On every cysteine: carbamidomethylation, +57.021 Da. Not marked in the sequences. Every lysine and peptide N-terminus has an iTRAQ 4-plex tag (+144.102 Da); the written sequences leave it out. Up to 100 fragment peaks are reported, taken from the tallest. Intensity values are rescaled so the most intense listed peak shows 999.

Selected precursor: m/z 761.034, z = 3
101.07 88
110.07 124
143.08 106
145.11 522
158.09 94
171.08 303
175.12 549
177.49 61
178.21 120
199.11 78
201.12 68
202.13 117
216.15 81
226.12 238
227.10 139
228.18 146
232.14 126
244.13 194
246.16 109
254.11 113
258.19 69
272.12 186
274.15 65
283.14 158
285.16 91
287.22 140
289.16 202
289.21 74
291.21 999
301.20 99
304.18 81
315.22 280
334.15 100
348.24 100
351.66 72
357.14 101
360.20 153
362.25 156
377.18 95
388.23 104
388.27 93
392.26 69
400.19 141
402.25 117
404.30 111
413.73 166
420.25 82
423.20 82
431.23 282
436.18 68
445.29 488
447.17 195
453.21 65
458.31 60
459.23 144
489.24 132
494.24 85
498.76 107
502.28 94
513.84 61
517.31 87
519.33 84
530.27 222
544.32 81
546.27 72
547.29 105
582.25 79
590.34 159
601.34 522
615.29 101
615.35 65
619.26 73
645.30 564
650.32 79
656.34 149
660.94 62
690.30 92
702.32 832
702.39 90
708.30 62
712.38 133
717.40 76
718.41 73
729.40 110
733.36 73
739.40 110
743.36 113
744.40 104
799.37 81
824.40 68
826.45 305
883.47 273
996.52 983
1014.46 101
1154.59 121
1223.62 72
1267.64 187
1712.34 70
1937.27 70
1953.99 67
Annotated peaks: imm(Q) at 101.07; whole tag at 145.11; y1-NH3 at 158.09; y1 at 175.12; b1 at 202.13; int GPA at 226.12; int P(+15.99)GT-H2O at 254.11; int P(+15.99)GT at 272.12; int GPQ at 283.14; b2 at 289.16; int P(+15.99)GAD at 357.14; y3 at 360.20; y8 2+ at 413.73; y4 at 431.23; int P(+15.99)GPQG at 453.21; b4 at 459.23; y10 2+ at 498.76; b5 at 530.27; y5 at 544.32; y6 at 601.34; b6 at 645.30; b7 at 702.32; y7-NH3 at 712.38; y7 at 729.40; y16-NH3 2+ at 733.36; b8 at 799.37; y8 at 826.45; y9 at 883.47; y10 at 996.52; b11 at 1014.46; y12 at 1154.59; y13 at 1267.64
Leading candidate: GSP(+15.99)GADGPAGSP(+15.99)GTP(+15.99)GPQGIAGQR
Reliability: 75%

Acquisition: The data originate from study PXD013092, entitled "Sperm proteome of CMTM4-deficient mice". Source species: Mus musculus. The protease here was trypsin. For these measurements the instrument was Q Exactive.